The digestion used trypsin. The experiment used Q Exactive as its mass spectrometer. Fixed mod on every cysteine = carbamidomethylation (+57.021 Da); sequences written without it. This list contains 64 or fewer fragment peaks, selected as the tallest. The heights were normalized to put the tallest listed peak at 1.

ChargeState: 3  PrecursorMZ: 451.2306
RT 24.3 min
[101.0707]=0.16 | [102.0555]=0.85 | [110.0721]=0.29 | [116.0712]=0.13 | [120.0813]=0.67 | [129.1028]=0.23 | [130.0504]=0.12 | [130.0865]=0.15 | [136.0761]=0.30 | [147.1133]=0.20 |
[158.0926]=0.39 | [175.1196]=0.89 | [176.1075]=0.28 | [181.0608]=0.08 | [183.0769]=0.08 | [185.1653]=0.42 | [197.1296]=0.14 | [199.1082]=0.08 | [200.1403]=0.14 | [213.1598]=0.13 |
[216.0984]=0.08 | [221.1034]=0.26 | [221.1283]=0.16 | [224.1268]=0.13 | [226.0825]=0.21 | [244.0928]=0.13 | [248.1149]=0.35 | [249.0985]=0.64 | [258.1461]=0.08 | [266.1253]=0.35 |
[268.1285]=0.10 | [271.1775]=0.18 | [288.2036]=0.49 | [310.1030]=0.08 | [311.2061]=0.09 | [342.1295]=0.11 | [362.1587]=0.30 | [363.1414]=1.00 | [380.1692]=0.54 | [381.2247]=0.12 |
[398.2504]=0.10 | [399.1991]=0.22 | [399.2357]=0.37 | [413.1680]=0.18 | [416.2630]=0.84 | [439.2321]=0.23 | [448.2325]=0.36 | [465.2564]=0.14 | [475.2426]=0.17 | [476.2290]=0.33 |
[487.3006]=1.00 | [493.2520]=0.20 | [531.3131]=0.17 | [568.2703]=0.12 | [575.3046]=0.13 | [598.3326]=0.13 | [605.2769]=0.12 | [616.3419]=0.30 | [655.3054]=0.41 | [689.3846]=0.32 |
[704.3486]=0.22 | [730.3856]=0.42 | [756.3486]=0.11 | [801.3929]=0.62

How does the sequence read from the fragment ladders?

The precursor ion (m/z 451.2306, charge 3+) has a neutral mass of 1350.670 Da.

Beginning at water plus a proton (19.018), read the y ions from the C-terminus:
y1 175.1196: +156.1018 = R
y2 288.2036: +113.0840 = L/I
y3 416.2630: +128.0594 = Q
y4 487.3006: +71.0376 = A
y5 616.3419: +129.0413 = E
y6 730.3856: +114.0437 = N
From: last y ion; to: whole peptide (MH+); difference: 621.29 = an unassigned stretch

b ions, from the N-terminus, starting at a proton (1.007):
b2 266.1253: +265.1180 = maybe H + Q; order not shown
b3 380.1692: +114.0439 = N
b4 493.2520: +113.0828 = L/I

Across the two ladders, b 493.2520 to the complement of y 730.3856: 129.05 = E

Partial sequence: [265.1180 Da]NLENEAQLR. L = Leu or Ile.

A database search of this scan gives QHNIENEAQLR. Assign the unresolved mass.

Gap 265.1180 -> QH (265.117)
Total: 1350.664 Da calculated, 1350.670 Da from the precursor.

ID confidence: 99%
Fragment assignments: 101.0707 is a1, 102.0555 is imm. E, 110.0721 is imm. H, 158.0926 is y1-NH3, 175.1196 is y1, 216.0984 is int EN-CO, 226.0825 is int EN-H2O, 244.0928 is int EN, 248.1149 is b2-H2O, 249.0985 is b2-NH3, 266.1253 is b2, 271.1775 is y2-NH3, 288.2036 is y2, 362.1587 is b3-H2O, 363.1414 is b3-NH3, 380.1692 is b3, 398.2504 is y3-H2O, 399.2357 is y3-NH3, 416.2630 is y3, 465.2564 is a4, 475.2426 is b4-H2O, 476.2290 is b4-NH3, 487.3006 is y4, 493.2520 is b4, 598.3326 is y5-H2O, 616.3419 is y5, 730.3856 is y6